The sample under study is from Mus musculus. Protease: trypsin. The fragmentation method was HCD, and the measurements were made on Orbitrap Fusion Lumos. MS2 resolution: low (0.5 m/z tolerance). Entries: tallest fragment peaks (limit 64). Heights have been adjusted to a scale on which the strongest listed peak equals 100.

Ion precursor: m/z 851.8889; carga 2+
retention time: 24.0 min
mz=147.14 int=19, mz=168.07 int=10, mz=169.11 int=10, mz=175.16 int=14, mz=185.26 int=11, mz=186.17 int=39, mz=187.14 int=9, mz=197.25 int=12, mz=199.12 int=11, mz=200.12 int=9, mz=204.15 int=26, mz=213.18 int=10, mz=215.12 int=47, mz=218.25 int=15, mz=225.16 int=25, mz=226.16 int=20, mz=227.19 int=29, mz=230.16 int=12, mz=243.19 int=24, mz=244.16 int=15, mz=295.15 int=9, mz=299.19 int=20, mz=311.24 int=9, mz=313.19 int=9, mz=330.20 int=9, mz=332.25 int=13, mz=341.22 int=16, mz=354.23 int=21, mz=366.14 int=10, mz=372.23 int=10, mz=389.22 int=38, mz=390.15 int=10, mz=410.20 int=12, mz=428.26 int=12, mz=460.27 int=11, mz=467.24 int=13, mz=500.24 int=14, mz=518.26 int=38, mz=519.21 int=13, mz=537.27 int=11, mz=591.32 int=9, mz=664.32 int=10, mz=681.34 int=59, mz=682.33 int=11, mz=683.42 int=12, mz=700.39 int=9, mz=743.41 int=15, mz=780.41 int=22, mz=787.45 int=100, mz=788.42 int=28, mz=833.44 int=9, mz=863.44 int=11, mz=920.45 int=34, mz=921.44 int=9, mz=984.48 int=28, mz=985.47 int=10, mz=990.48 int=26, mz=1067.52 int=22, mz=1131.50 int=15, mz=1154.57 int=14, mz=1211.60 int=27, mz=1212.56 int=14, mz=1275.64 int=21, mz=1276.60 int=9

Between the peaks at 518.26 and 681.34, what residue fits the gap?
The two peaks differ by 163.08; this matches tyrosine (Y), residue mass 163.06.

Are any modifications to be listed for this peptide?
Yes, the following: oxidation on M9.

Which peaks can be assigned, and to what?
787.45 y15^2, 681.34 y6, 215.12 a2, 518.26 y5, 389.22 y4, 984.48 y9, 225.16 b2-H2O, 243.19 b2, 780.41 y7, 1275.64 y12, 147.14 y1, 218.25 y2, 1131.50 y10, 500.24 y5-H2O, 467.24 b5-H2O, 519.21 y5 isotope, 332.25 y3, 428.26 b4, 410.20 b4-H2O, 682.33 y6 isotope, 372.23 y4-NH3, 664.32 y6-NH3, 390.15 y4 isotope, 985.47 y9 isotope, 1276.60 y12 isotope

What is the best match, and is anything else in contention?
ELGQGSFGM[Oxidation]VYEGNAK
Chance of being right: 99%
Other contenders: none

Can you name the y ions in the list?
y1, y2, y3, y4, y5, y6, y7, y9, y10, y12 and y15.

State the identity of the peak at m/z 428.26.
The signal at m/z 428.26 corresponds to b4, namely the first 4 residues (ELGQ), charge 1+.